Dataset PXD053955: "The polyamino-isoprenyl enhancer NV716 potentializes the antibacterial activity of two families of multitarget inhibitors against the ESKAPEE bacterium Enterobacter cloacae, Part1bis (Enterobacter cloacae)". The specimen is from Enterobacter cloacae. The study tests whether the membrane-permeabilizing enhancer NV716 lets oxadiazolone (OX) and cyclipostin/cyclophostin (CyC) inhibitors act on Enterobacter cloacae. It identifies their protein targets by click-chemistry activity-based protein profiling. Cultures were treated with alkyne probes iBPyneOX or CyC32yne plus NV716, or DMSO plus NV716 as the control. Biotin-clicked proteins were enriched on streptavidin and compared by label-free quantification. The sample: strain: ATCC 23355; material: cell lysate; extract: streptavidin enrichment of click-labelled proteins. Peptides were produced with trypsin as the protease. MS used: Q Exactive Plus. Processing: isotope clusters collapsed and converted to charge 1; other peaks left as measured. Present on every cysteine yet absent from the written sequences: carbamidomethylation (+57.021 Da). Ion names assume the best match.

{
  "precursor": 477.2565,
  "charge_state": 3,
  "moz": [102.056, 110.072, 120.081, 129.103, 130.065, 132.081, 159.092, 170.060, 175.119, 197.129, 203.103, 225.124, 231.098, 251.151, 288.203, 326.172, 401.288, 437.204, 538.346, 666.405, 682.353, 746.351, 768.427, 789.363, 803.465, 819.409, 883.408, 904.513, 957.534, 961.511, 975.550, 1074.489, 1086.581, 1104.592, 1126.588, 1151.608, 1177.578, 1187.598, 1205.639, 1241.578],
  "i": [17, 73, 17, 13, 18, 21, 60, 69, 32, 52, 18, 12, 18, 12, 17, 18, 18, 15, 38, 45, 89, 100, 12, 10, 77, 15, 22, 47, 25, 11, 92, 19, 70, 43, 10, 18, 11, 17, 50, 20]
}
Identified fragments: {"102.056": "imm(E)", "110.072": "imm(H)", "175.119": "y1", "197.129": "a2", "203.103": "internal TE-CO", "225.124": "b2", "231.098": "internal TE", "251.151": "internal HL", "288.203": "y2", "326.172": "b3", "401.288": "y3", "437.204": "b4-H2O", "538.346": "y4", "666.405": "y5", "746.351": "b7-H2O", "803.465": "y6", "904.513": "y7", "957.534": "y8-H2O", "975.550": "y8", "1086.581": "y9-H2O", "1104.592": "y9", "1205.639": "y10"}
Rank 1: [-17.0265]-QLTEATHQHLLR, 99%
Mods: cyclisation to pyroglutamate on the N-terminus | Formula: C62H100N20O19 | Precursor error: +0.2 ppm | Bond coverage: 10 of 11 | Protein match: Beta-galactosidase (lacZ, A0A7H8UJY5) | Position in protein: 971-982 | Species: Enterobacter cloacae | Measured neutral mass: 1428.748 Da | Order not shown by the fragments: Q1-L2